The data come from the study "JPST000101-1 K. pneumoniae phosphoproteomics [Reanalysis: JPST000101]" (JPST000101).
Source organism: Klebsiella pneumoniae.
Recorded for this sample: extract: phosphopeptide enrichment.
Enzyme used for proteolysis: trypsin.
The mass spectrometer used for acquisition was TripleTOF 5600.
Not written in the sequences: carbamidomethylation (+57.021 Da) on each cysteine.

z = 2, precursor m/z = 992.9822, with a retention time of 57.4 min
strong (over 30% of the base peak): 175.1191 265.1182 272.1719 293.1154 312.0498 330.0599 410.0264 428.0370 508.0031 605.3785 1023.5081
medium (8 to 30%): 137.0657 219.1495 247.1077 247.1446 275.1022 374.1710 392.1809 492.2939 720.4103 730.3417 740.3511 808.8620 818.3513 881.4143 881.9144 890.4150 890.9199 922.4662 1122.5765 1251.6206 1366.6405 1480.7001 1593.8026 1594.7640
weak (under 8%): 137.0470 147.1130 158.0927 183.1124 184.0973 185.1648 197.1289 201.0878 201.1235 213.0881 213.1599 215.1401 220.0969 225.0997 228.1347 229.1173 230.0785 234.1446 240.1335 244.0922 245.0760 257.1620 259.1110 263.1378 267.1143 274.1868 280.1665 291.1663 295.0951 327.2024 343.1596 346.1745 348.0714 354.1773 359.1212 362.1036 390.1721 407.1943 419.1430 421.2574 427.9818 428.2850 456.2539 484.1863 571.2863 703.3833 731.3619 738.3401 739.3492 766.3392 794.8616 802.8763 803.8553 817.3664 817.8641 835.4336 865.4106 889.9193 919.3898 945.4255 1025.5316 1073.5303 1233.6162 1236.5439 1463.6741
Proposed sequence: EYVLNDEVTSDDIAFVR [secure]
Matched intensity: 39%; Backbone bonds with an ion: 15 of 16; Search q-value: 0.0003; Observed mass: 1983.950 Da; Order not fixed by the main ion series: E1-Y2
Peaks accounted for:
158.0927,y1-NH3
175.1191,y1
257.1620,y2-NH3
265.1182,a2
274.1868,y2
275.1022,b2-H2O
293.1154,b2
327.2024,int. VLN
343.1596,int. LND
359.1212,int. NDE
374.1710,b3-H2O
392.1809,b3
419.1430,int. TSDD
421.2574,y3
492.2939,y4
605.3785,y5
703.3833,y6-NH3
720.4103,y6
835.4336,y7
922.4662,y8
945.4255,b8-NH3
1023.5081,y9
1122.5765,y10
1233.6162,y11-H2O
1251.6206,y11
1366.6405,y12
1463.6741,y13-NH3
1480.7001,y13
1593.8026,y14